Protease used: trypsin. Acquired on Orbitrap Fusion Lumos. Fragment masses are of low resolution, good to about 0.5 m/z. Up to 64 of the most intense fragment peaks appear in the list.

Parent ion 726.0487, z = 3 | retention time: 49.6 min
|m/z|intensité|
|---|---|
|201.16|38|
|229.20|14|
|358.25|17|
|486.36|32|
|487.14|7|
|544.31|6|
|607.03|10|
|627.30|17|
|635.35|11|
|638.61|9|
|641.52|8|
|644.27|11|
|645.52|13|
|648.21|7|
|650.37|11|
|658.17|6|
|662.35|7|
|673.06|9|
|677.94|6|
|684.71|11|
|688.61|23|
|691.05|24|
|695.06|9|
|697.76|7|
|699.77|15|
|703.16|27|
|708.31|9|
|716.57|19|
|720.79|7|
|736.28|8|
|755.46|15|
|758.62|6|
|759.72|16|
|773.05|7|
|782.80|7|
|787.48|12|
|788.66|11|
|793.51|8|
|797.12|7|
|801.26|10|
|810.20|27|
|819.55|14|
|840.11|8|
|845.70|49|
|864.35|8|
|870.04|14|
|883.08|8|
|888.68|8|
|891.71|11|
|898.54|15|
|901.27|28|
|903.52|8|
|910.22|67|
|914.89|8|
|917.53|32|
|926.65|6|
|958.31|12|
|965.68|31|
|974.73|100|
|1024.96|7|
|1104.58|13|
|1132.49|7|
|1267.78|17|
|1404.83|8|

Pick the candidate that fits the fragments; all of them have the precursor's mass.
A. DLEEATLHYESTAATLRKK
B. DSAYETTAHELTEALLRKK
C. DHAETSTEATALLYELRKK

Option A.

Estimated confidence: 99%
Fragment matches: 645.52: y5 | 716.57: y6 | 787.48: y7 | 888.68: y8 | 1104.58: y10 | 1267.78: y11 | 1404.83: y12 | 703.16: y12^2+ | 759.72: y13^2+ | 810.20: y14^2+ | 845.70: y15^2+ | 910.22: y16^2+ | 607.03: y16^3+ | 974.73: y17^2+ | 650.37: y17^3+ | 229.20: b2 | 358.25: b3 | 801.26: y14-H2O^2+ | 901.27: y16-H2O^2+ | 965.68: y17-H2O^2+ | 201.16: a2